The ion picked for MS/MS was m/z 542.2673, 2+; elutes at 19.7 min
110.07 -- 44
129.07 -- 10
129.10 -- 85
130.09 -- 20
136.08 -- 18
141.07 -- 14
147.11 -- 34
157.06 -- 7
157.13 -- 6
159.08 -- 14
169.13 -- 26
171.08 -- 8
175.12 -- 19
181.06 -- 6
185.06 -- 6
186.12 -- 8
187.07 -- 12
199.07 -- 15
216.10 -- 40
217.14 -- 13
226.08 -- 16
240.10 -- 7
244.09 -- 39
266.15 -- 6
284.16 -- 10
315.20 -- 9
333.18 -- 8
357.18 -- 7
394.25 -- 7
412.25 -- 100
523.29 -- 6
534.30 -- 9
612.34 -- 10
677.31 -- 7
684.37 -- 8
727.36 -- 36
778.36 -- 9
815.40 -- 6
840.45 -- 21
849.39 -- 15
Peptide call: NEIDAEPPAK (confidence 0.99)
Mass error: -4.0 ppm
Residues whose order the peaks leave open: N1-E2, A5-E6, P8-A9
Fragment ions: 129.10 y1-H2O | 130.09 y1-NH3 | 147.11 y1 | 159.08 internal-DA-CO | 187.07 internal-DA | 216.10 a2 | 226.08 b2-H2O | 244.09 b2 | 266.15 internal-PPA | 315.20 y3 | 357.18 b3 | 394.25 y4-H2O | 412.25 y4 | 523.29 y5-H2O | 612.34 y6 | 727.36 y7 | 840.45 y8

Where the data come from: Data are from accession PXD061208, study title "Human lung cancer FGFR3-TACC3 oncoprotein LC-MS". The specimen is from Homo sapiens. Sample details: strain: A549; material: cell lysate immunoprecipitate; genotype: FGFR3 overexpression; extract: anti-FLAG immunoprecipitation. Digestion enzyme: trypsin. Peptides were fragmented with HCD and the spectra were recorded on Orbitrap Exploris 480.